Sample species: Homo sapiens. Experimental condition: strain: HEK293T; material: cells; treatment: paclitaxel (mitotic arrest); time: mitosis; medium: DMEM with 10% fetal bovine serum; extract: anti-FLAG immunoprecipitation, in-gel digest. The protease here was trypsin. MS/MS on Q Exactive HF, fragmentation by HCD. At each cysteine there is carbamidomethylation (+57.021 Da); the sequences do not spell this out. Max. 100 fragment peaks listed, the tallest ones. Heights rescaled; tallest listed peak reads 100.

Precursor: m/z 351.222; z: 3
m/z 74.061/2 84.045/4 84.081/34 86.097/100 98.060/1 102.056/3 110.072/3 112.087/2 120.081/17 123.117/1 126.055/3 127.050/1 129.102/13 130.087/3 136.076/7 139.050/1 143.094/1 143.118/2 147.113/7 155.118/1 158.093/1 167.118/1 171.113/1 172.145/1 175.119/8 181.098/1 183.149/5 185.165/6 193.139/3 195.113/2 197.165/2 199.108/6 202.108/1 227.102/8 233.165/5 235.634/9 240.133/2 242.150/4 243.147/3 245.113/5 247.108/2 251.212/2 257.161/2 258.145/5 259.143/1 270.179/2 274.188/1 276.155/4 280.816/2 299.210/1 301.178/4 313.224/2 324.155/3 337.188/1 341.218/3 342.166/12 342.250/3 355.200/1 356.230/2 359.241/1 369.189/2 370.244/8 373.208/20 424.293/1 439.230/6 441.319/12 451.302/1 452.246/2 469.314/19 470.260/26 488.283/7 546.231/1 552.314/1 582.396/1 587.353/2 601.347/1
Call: KAGLVIPPEK - secure
Elemental formula: C49H86N12O13 | Monoisotopic mass: 1050.6437 Da | Explained intensity: 75% | Bond coverage: 7 of 9 | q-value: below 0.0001 | Observed mass: 1050.644 Da
Fragment assignments: immonium L/I = 86.097, immonium K-17 = 84.081, y4 = 470.260, y3 = 373.208, b5 = 469.314, b3-18(2+) = 120.081, y1-18 = 129.102, a5 = 441.319, y4(2+) = 235.634, b4 = 370.244, internal PE = 227.102, y1 = 147.113, internal PE-28 = 199.108, y2-18 = 258.145, internal AGL = 242.150, y2 = 276.155, immonium E-18 = 84.045, y1-17 = 130.087, internal PPE = 324.155, a4 = 342.250, immonium E = 102.056, internal AGLV = 341.218, internal PP = 195.113, y4-18 = 452.246, y1(2+) = 74.061, b3-17 = 240.133, b3 = 257.161, internal GLV = 270.179, internal GL-28 = 143.118, y3-18 = 355.200, a2 = 172.145, b5-18 = 451.302, internal GL = 171.113, internal PP-28 = 167.118, b6 = 582.396